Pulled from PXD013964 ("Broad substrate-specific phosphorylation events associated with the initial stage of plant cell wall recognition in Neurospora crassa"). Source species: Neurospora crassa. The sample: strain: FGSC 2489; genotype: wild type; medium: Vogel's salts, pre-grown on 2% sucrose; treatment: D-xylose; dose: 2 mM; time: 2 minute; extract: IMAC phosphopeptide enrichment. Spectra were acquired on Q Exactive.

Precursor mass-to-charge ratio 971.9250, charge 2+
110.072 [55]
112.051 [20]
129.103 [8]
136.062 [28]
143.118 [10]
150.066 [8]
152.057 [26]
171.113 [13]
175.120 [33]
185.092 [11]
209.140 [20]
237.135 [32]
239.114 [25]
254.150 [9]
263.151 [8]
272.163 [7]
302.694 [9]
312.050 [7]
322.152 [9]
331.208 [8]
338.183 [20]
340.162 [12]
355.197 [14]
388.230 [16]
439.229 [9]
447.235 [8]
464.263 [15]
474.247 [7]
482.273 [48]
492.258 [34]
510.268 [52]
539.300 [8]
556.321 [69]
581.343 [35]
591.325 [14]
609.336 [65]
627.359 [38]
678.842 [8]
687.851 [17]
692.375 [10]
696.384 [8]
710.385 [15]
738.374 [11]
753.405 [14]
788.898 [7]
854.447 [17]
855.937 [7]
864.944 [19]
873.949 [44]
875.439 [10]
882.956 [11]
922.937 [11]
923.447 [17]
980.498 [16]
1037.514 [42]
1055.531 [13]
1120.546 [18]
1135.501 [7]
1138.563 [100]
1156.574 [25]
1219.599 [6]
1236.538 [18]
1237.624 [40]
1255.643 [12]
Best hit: GLTTHVT[+79.9663]GGSTGS[+79.9663]APAGGVR (toss-up); else GLTTHVTGGS[+79.9663]TGS[+79.9663]APAGGVR (long shot)
Same sequence; the site is what is uncertain.
Neutral mass: 1941.835 Da
Fragment ions for the first candidate: 175.120 y1+, 331.208 y3+, 388.230 y4+, 556.321 y6+, 627.359 y7+, 171.113 b2+, 272.163 b3+, 510.268 b5+, 609.336 b6+, 539.300 y6-NH3+, 696.384 y8-H3PO4+, 753.405 y9-H3PO4+, 854.447 y10-H3PO4+, 1055.531 y13-H3PO4+, 1135.501 y13-H2O+, 1236.538 y14-H3PO4+, 254.150 b3-H2O+, 355.197 b4-H2O+, 492.258 b5-H2O+, 591.325 b6-H2O+, 692.375 b7-H3PO4+, 143.118 a2+, 482.273 a5+, 581.343 a6+, 922.937 p-H3PO4++, 209.140 int(HV-CO), 237.135 int(HV), 239.114 int(TH), 322.152 int(TTH-H2O), 338.183 int(THV), 340.162 int(TTH), 439.229 int(TTHV), 110.072 imm. H, 923.447 p-H3PO4++ isotope